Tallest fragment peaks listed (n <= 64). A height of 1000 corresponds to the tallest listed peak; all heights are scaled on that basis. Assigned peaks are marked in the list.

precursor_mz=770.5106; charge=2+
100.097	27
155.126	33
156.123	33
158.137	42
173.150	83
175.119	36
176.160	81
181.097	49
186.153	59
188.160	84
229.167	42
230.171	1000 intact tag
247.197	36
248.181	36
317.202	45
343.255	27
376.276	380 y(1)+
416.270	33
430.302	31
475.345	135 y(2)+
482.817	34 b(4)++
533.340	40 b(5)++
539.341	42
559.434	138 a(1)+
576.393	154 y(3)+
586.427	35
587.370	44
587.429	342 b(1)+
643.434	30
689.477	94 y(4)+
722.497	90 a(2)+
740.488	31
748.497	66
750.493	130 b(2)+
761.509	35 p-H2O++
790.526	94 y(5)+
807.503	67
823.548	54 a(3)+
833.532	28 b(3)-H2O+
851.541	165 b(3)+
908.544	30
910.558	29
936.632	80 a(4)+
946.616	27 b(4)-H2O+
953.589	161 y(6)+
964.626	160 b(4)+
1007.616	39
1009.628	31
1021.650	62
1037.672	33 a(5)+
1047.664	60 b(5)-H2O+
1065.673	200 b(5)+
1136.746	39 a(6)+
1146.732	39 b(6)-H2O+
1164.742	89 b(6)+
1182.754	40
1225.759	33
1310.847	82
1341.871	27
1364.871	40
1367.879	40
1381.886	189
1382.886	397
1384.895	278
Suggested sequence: (+229.16)-K(+229.16)YTLTVK(+229.16) (almost certain, 99%)
Precursor neutral mass: 1539.007 Da | Residues the ladder does not order: none

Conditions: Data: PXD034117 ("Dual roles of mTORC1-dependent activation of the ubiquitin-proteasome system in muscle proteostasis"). The sample derives from Mus musculus. Sample conditions: material: skeletal muscle. The proteins had been digested by trypsin. Data acquired on Q Exactive HF.